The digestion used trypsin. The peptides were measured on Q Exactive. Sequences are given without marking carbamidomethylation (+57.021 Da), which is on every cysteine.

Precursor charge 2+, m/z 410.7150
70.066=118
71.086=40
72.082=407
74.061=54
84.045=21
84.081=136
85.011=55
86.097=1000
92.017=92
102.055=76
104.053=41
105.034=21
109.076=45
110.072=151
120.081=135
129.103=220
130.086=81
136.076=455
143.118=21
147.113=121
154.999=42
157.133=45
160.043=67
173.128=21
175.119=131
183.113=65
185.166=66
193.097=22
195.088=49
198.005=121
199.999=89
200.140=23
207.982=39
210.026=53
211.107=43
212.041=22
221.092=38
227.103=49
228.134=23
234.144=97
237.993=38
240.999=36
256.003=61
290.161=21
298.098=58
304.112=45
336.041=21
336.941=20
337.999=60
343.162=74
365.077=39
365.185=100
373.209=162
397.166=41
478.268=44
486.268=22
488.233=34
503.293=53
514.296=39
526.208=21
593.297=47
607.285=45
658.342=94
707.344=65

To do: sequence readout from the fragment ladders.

Precursor m/z = 410.7150, charge = 2+, neutral mass = 819.415 Da.

The y ladder begins at 19.018 (water plus a proton) and is read from the C-terminus:
y1 147.113: +128.095 = K
y2 234.144: +87.031 = S
y3 365.185: +131.041 = M
y4 478.268: +113.083 = L/I
y5 593.297: +115.029 = D
y6 707.344: +114.047 = N
From the last y ion up to MH+: 113.08 = L/I

b ions read from the N-terminal end; the starting point is a proton (1.007):
b2 228.134: +227.127 = tentatively A + R, or L/I + N, or Q + V, order unknown
b3 343.162: +115.028 = D

The assignment is LNDLMSK, and calculation gives its mass as 819.416 Da. These steps cannot tell L from I.

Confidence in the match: near certain
Matched peaks: 84.081 is K-NH3 immonium; 86.097 is L/I immonium; 104.053 is M immonium; 129.103 is y1-H2O; 130.086 is y1-NH3; 147.113 is y1; 200.140 is a2; 211.107 is b2-NH3; 228.134 is b2; 234.144 is y2; 343.162 is b3; 365.185 is y3; 478.268 is y4; 593.297 is y5; 707.344 is y6